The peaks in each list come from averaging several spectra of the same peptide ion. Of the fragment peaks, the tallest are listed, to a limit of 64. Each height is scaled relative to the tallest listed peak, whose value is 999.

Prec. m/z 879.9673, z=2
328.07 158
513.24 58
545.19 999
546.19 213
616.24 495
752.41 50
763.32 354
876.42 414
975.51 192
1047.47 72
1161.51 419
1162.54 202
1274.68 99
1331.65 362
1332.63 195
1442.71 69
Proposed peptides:
- ISVQGIDAVLFAPDDAK: 99%
Theoretical neutral mass: 1757.9200 Da
Share of listed intensity explained: 92%
Order taken from the database: I1-Q4, D7-A8, P13-K17
Annotation: 545.19 y5, 616.24 y6, 763.32 y7, 876.42 y8, 975.51 y9, 1161.51 y11, 1274.68 y12, 1331.65 y13, 1442.71 y14-17, 546.19 y5 M+1, 1162.54 y11 M+1, 1332.63 y13 M+1

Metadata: The biological source of the sample is Zea mays. The experiment used HCD for fragmentation. Low-resolution MS/MS; allow 0.5 m/z on fragment masses.